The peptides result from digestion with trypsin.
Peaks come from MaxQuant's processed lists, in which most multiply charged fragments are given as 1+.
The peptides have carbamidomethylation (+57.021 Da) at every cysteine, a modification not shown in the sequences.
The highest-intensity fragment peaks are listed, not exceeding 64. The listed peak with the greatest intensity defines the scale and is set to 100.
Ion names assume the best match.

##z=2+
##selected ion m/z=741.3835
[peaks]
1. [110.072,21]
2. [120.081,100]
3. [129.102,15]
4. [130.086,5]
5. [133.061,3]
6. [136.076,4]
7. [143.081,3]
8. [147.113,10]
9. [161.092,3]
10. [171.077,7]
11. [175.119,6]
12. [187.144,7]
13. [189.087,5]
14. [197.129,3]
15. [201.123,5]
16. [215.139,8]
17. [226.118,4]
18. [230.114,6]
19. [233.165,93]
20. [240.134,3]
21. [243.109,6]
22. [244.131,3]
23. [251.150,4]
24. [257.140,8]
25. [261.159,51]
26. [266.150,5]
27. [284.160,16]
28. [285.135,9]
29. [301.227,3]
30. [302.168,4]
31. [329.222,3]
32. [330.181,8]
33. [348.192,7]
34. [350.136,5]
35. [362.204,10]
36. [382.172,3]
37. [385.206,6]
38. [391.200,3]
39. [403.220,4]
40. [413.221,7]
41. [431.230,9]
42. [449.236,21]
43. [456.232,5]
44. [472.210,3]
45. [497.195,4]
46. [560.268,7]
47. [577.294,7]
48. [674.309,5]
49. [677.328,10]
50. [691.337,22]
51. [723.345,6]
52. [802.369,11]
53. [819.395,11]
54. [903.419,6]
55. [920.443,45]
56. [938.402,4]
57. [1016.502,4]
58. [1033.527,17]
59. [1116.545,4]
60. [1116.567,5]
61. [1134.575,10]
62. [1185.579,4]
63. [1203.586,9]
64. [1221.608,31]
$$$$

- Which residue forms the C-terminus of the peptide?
  It is lysine (K).

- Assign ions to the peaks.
  147.113 [y1] | 362.204 [y3] | 577.294 [y5] | 691.337 [y6] | 819.395 [y7] | 920.443 [y8] | 1134.575 [y10] | 261.159 [b2] | 348.192 [b3] | 449.236 [b4] | 1033.527 [b9] | 1221.608 [b11] | 129.102 [y1-H2O] | 130.086 [y1-NH3] | 244.131 [y2-NH3] | 560.268 [y5-NH3] | 674.309 [y6-NH3] | 802.369 [y7-NH3] | 903.419 [y8-NH3] | 1116.567 [y10-H2O] | 330.181 [b3-H2O] | 431.230 [b4-H2O] | 1016.502 [b9-NH3] | 233.165 [a2] | 161.092 [internal-ST-CO] | 171.077 [internal-ST-H2O] | 187.144 [internal-TL-CO] | 189.087 [internal-ST] | 197.129 [internal-TL-H2O] | 201.123 [internal-LS] | 215.139 [internal-TL] | 230.114 [internal-TQ] | 243.109 [internal-QN] | 403.220 [internal-STLT] | 120.081 [immonium F]

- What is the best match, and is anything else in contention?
  FLSTLTQNQSTNK - 99%

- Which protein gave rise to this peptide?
  SFRICE_005560 (SFRICE_005560, A0A2H1VT66, Spodoptera frugiperda), residues 383 to 395 (other genes whose proteins hold it: 1).